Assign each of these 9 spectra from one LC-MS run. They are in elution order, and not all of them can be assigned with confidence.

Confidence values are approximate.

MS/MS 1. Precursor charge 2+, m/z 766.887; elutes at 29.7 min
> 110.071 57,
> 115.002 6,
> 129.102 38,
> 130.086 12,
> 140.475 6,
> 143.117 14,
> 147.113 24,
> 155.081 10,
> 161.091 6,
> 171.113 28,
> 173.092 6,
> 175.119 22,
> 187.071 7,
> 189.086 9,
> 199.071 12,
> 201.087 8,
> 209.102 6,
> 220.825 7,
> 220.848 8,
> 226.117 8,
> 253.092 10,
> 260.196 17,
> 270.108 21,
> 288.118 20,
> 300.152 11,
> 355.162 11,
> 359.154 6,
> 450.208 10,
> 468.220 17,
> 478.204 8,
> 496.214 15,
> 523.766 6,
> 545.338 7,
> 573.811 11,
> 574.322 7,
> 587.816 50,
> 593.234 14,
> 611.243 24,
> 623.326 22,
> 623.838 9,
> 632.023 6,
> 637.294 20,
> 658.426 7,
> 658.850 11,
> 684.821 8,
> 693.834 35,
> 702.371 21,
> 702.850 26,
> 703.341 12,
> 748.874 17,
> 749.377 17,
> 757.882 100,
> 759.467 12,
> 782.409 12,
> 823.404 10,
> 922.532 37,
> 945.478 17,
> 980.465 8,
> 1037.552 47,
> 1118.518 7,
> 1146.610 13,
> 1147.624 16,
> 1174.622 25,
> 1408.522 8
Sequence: ESAAHDYTLRELK
Confidence in the match: very high, 99%
Also possible: none
Protein match: Tyrosine-protein phosphatase non-receptor type 11 (PTPN11, Q06124); Location: 390-402
Identified fragments:
  757.882 parent-H2O++
  110.071 immonium H
  587.816 y9++
  1037.552 y8+
  129.102 y1-H2O+
  922.532 y7+
  693.834 b12++
  1174.622 y9+
  147.113 y1+
  611.243 b6+
  623.326 y10++
  702.371 y12++
  270.108 b3-H2O+
  288.118 b3+
  637.294 b11++
  260.196 y2+
  468.220 a5+
  496.214 b5+
  593.234 b6-H2O+
  199.071 b2-H2O+
  759.467 y6+
  130.086 y1-NH3+
  658.850 y11++
  253.092 int(HD)
  189.086 a2+
  478.204 b5-H2O+
  684.821 b12-H2O++
  658.426 y5+
  545.338 y4+
  209.102 int(AH)
  359.154 b4+

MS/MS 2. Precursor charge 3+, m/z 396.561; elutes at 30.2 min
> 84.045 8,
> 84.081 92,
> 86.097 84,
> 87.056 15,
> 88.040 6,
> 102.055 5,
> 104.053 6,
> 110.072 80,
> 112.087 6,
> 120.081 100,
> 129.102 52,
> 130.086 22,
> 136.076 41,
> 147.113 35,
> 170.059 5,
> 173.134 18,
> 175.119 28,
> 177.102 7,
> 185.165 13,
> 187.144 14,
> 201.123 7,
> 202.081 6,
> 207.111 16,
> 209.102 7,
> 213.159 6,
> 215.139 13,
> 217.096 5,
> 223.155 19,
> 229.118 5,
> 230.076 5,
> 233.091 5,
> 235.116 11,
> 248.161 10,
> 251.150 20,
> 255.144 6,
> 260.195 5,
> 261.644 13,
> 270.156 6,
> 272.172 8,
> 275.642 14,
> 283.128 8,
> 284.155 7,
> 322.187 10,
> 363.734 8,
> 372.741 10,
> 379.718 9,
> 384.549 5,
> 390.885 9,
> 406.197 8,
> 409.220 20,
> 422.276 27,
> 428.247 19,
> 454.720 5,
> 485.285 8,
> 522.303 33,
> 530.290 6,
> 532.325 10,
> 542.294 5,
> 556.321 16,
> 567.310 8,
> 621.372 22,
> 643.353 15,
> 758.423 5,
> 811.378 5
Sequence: KGFPHVIYAR
Confidence in the match: very high, 99%
Also possible: none
Protein match: Mothers against decapentaplegic homolog 4 (SMAD4, Q13485); Location: 88-97
Identified fragments:
  120.081 immonium F
  84.081 immonium K-NH3
  86.097 immonium L/I
  110.072 immonium H
  136.076 immonium Y
  522.303 y4+
  175.119 y1+
  621.372 y5+
  409.220 y3+
  428.247 y7++
  207.111 b4-NH3++
  275.642 b5-NH3++
  185.165 int(VI-CO)
  379.718 y6++
  390.885 parent-NH3+++
  284.155 b5++
  530.290 y9++
  112.087 immonium R-NH3
  213.159 int(VI)
  758.423 y6+

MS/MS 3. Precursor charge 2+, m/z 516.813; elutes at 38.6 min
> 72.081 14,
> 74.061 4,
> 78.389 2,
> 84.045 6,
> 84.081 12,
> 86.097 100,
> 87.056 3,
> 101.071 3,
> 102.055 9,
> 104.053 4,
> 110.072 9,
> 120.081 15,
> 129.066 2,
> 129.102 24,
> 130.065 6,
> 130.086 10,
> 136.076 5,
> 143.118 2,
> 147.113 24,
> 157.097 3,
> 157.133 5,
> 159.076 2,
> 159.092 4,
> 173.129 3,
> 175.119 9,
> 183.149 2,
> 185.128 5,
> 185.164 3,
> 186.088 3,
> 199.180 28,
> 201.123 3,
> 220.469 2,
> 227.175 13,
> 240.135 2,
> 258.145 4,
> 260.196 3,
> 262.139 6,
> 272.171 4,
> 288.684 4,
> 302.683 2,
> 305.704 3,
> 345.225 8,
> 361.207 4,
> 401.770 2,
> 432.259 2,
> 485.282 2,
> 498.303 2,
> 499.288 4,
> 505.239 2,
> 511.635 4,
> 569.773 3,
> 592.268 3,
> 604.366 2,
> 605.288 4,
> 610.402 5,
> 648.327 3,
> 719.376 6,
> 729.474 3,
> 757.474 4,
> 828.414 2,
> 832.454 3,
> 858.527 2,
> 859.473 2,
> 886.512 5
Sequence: VRLIQFEK
Confidence in the match: moderate, 80%
Also possible: none
Identified fragments:
  86.097 immonium L/I
  199.180 int(LI-CO)
  129.102 y1-H2O+
  147.113 y1+
  120.081 immonium F
  72.081 immonium V
  227.175 int(LI)
  84.081 immonium K-NH3
  130.086 y1-NH3+
  102.055 immonium E
  84.045 immonium E-H2O
  886.512 b7+
  610.402 b5+
  258.145 y2-H2O+
  757.474 b6+
  101.071 immonium Q
  729.474 a6+
  305.704 b5++

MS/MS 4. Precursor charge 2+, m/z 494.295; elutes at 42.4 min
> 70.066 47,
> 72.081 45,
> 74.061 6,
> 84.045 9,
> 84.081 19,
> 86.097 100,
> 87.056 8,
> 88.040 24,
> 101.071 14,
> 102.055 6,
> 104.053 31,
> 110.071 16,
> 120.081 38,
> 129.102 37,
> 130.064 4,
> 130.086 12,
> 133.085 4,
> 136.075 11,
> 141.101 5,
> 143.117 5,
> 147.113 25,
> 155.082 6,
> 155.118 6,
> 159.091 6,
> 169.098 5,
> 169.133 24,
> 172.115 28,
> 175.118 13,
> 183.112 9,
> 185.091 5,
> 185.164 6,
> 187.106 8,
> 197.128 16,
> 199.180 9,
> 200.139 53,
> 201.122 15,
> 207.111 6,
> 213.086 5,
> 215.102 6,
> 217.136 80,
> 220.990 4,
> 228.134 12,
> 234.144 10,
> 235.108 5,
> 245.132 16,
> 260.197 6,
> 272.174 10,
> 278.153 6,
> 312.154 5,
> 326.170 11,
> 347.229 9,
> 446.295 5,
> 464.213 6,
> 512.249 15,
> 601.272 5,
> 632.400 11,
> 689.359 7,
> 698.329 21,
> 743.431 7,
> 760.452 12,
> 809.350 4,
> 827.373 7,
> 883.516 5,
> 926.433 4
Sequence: NLQSVVLSK
Confidence in the match: very high, 99%
Also possible: none
Protein match: DNA mismatch repair protein Msh2 (MSH2, P43246); Location: 74-82
Identified fragments:
  86.097 immonium L/I
  200.139 a2+
  72.081 immonium V
  129.102 y1-H2O+
  147.113 y1+
  84.081 immonium K-NH3
  101.071 immonium Q
  228.134 b2+
  130.086 y1-NH3+
  760.452 y7+
  632.400 y6+
  234.144 y2+
  84.045 immonium Q-NH3
  347.229 y3+
  87.056 a1+
  743.431 y7-NH3+
  446.295 y4+
Apparently also in the isolation window: MIVDPVEPHGEMK, 3+, precursor 494.58. Ions: b2+ 245.132, y2+ 278.153, y4+ 464.213, y5+ 601.272, y6+ 698.329, y7+ 827.373, y8+ 926.433

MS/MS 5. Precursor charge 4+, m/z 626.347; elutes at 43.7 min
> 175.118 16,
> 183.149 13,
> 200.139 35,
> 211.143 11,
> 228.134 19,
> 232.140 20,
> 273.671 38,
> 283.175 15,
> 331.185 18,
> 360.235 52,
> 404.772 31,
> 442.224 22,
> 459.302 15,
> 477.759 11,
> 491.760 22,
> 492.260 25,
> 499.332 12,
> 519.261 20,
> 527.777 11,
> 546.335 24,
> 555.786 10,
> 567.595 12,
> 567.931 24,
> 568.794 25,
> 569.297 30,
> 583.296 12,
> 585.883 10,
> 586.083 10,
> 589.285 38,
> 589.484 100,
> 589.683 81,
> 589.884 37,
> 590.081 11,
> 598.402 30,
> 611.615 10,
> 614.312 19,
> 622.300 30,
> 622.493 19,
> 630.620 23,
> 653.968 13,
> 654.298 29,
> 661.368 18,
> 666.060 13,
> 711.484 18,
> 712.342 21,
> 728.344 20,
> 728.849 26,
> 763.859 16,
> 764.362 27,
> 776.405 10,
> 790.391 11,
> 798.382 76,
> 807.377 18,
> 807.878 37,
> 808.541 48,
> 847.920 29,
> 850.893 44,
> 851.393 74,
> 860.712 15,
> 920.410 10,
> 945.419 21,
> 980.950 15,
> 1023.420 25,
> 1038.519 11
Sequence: KAGEEVIAGPERENDVPLVVRPK
Confidence in the match: high, 90%
Also possible: none
Protein match: G-protein coupled receptor-associated sorting protein 2 (GPRASP2, Q96D09); Location: 17-39
Identified fragments:
  798.382 b15++
  808.541 y7+
  200.139 b2+
  404.772 y7++
  598.402 y5+
  847.920 b16++
  614.312 b6+
  711.484 y6+
  499.332 y4+

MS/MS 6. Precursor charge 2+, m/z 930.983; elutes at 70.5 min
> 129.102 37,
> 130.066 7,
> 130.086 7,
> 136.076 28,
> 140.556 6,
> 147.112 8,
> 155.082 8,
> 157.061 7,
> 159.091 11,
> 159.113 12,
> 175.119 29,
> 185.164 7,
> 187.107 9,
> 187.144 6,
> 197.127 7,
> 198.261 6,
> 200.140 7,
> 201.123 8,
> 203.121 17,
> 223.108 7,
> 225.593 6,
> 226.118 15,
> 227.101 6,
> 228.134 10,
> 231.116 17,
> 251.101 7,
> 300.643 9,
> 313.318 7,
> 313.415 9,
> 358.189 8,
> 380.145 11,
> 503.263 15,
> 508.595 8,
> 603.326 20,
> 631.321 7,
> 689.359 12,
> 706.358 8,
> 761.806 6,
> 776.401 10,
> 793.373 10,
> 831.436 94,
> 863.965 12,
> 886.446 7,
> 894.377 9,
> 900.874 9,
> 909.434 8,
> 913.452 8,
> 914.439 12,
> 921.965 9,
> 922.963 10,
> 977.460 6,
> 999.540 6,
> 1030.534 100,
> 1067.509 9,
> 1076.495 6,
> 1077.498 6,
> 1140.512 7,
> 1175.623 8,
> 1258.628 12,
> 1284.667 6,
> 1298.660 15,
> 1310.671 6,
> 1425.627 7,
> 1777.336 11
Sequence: FARLDIDPETITWQR
Confidence in the match: low, 60%
Also possible: none
Identified fragments:
  1030.534 y8+
  831.436 b7+
  175.119 y1+
  603.326 b5+
  1258.628 y10+
  159.091 immonium W
  921.965 parent-H2O++
  358.189 b3-NH3+

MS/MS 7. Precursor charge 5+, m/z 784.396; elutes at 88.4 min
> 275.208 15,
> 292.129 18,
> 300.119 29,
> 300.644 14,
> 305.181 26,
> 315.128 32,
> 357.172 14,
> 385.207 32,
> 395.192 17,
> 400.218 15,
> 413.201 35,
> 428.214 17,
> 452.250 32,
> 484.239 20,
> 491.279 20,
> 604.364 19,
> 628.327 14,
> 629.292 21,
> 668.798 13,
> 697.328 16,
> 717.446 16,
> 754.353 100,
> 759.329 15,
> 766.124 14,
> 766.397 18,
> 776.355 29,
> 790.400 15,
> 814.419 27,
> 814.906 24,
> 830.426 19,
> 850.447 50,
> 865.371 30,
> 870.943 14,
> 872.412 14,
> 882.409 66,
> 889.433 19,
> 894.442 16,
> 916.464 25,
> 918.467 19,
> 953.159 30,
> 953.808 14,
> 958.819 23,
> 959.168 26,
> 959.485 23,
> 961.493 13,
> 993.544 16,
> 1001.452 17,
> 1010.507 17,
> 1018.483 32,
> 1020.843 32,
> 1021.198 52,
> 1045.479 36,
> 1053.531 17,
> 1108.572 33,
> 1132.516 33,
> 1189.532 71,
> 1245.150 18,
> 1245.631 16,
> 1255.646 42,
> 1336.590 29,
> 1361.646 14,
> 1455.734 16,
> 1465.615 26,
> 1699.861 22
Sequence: ETSLAENIWQEQPHSKGPSVPFSIFDEFLLSEKK
Confidence in the match: high, 90%
Also possible: none
Protein match: Mitotic checkpoint serine/threonine-protein kinase BUB1 beta (BUB1B, O60566); Location: 507-540
Identified fragments:
  850.447 y14++
  1255.646 y10+
  413.201 b4-H2O+
  1108.572 y9+
  1020.843 y26+++
  315.128 int(AEN)
  300.119 b3-H2O+
  958.819 y25+++
  1699.861 y14+
  491.279 y4+
  484.239 b5-H2O+
  604.364 y5+
  830.426 y22+++
  1245.150 y22++
  993.544 y8+
  1455.734 y12+
  717.446 y6+
  275.208 y2+
  357.172 int(ENI)
  628.327 y10++
Apparently also in the isolation window: NISANEFLEFGSYQGNMFGTK, 3+, precursor 785.36. Ions: y3+ 305.181, y4+ 452.250, y6+ 697.328, y7+ 754.353, b7+ 776.355, y8+ 882.409, b8+ 889.433, y12+ 1336.590

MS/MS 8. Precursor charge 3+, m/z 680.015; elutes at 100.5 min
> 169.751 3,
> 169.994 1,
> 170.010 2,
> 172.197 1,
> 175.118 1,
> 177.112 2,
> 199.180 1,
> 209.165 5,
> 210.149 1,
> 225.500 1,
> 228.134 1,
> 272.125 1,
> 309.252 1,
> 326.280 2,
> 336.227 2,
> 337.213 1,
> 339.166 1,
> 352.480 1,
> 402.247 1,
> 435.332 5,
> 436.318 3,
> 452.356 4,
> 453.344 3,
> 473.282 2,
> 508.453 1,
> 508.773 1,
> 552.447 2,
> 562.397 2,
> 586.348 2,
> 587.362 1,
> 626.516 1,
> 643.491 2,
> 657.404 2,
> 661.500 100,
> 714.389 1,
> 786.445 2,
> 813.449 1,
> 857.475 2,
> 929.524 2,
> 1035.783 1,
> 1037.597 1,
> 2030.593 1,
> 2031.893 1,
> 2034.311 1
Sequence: NSSTMDLTLFAAEAIALNR
Confidence in the match: high, 90%
Also possible: none
Protein match: MAP kinase-interacting serine/threonine-protein kinase 1 (MKNK1, Q9BUB5); Location: 392-410
Identified fragments:
  473.282 y4+
  786.445 y7+
  657.404 y6+
  857.475 y8+
  175.118 y1+
  402.247 y3+

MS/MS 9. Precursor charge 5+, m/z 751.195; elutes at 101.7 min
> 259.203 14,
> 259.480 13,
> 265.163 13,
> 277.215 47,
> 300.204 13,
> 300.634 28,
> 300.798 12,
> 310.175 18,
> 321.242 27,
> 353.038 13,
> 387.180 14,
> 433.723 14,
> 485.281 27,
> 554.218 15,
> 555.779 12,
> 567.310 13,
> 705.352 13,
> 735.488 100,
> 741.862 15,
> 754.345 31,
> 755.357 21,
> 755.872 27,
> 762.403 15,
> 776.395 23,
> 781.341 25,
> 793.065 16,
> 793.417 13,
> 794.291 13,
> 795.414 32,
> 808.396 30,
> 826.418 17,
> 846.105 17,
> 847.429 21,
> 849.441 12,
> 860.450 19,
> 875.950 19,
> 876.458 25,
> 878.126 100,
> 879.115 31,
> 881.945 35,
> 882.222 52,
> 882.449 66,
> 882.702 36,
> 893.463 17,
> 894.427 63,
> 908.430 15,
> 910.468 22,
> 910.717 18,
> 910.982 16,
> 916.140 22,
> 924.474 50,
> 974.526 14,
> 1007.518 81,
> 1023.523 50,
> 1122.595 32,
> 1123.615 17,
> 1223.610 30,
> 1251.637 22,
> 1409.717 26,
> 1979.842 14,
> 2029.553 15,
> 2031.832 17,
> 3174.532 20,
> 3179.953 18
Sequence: GGLSDDHVLILPIGHYQSVVELSAEVVEEVEKYK
Confidence in the match: high, 90%
Also possible: none
Protein match: CWF19-like protein 1 (CWF19L1, Q69YN2); Location: 356-389
Identified fragments:
  878.126 y23+++
  1007.518 b10+
  894.427 b9+
  1023.523 y8+
  924.474 y7+
  795.414 y6+
  1122.595 y9+
  1409.717 y12+
  781.341 b8+
  876.458 y15++ 13C
  1251.637 y10+
  910.468 b26+++
  875.950 y15++
  310.175 y2+
  826.418 y14++
  567.310 y4+
  705.352 y12++

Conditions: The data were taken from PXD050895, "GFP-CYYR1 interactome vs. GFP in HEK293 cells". Species: Homo sapiens. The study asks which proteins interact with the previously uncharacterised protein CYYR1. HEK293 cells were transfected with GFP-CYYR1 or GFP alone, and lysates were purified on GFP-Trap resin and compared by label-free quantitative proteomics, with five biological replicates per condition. Experimental condition: strain: HEK293; material: cell lysate; extract: GFP-Trap affinity pull-down. The proteins were cleaved with trypsin. The fragmentation method was HCD, and the measurements were made on Q Exactive HF-X.